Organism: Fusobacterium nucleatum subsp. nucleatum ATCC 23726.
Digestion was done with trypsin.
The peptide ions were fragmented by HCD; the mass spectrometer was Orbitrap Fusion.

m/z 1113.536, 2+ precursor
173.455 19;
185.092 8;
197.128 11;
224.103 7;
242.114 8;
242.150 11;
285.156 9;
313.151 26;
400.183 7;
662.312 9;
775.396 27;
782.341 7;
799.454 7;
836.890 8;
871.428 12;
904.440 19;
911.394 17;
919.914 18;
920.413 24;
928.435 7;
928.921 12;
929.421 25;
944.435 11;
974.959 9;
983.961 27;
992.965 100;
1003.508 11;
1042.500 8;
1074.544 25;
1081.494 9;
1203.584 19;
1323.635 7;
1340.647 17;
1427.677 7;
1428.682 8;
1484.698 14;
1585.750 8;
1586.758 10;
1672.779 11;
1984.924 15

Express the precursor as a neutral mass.
The m/z less the proton mass (1.00728), all multiplied by 2, is 2225.057 Da.

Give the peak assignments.
  662.312 y(5)
  775.396 y(6) +L
  904.440 y(7) +E
  1003.508 y(8) +V
  1074.544 y(9) +A
  1203.584 y(10) +E
  1340.647 y(11) +H
  1427.677 y(12) +S
  1484.698 y(13) +G
  1585.750 y(14) +T
  1672.779 y(15) +S
  836.890 y(15)++
  944.435 y(18)++ +SGA
  1984.924 y(19) +P
  992.965 y(19)++
  1042.500 y(20)++ +V
  242.150 b(3) +AAV
  983.961 y(19)-H2O++
  185.092 internal-PS
  197.128 internal-VP
  224.103 internal-PSG-H2O
  242.114 internal-PSG
  313.151 internal-PSGA
  400.183 internal-PSGAS
  1428.682 y(12) 13C
  1586.758 y(14) 13C

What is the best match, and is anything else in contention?
AAVPSGASTGSHEAVELRDEDK
Estimated confidence: 99%
Other possibilities: -

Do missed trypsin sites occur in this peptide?
No cut occurred after R18, so the count is 1.